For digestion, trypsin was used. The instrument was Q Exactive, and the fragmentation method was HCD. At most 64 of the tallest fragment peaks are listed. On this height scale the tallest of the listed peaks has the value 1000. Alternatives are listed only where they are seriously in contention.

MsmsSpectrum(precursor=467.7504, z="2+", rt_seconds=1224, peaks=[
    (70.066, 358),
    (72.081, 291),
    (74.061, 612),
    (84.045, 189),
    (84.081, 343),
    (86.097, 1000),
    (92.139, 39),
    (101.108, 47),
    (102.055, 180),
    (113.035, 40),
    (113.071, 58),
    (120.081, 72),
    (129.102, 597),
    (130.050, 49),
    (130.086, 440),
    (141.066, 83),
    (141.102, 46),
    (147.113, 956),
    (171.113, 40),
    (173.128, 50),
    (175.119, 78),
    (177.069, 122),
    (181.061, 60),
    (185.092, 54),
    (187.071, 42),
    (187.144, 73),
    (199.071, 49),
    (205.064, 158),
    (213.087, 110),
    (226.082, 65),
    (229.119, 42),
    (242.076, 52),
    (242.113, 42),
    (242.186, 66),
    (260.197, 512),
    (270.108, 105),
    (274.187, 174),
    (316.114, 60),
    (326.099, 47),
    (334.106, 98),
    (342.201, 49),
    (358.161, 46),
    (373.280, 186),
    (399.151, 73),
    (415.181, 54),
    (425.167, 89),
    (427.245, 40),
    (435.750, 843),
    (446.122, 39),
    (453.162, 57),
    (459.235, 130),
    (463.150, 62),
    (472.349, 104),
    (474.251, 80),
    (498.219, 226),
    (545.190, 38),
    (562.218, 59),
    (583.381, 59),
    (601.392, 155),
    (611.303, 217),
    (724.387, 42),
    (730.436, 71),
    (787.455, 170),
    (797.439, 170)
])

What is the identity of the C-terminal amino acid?
Lysine, symbol K.

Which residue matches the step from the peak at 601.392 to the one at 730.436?
Subtraction gives 129.044, which matches the residue mass of glutamate (E) (129.043).

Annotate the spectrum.
y1 +K at 147.113 | y2 +L at 260.197 | y3 +I at 373.280 | y4 +V at 472.349 | y5 +E at 601.392 | y6 +E at 730.436 | y7 +G at 787.455 | b2 +M[+15.9949]G at 205.064 | b3 +E at 334.106 | b4 +E at 463.150 | b5 +V at 562.218 | y1-H2O at 129.102 | y1-NH3 at 130.086 | y2-H2O at 242.186 | y5-H2O at 583.381 | b2-CH4SO at 141.066 | b3-CH4SO at 270.108 | b4-CH4SO at 399.151 | b5-CH4SO at 498.219 | b6-CH4SO at 611.303 | b7-CH4SO at 724.387 | a2 at 177.069 | parent-CH4SO++ at 435.750 | parent-NH3++ at 459.235 | GE internal at 187.071 | EV internal at 229.119 | GEE internal at 316.114 | EVI internal at 342.201 | EEV internal at 358.161 | GEEV internal at 415.181 | imm. V at 72.081 | imm. E-H2O at 84.045 | imm. K-NH3 at 84.081 | imm. L/I at 86.097 | imm. K at 101.108 | imm. E at 102.055

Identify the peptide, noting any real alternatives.
* M[+15.9949]GEEVILK (0.99)

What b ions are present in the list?
b2, b3, b4 and b5.

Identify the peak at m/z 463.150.
At m/z 463.150 the ion is b4, which denotes the first 4 residues (MGEE), charge 1+.

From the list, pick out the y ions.
y1, y2, y3, y4, y5, y6 and y7.

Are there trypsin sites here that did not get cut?
No, none.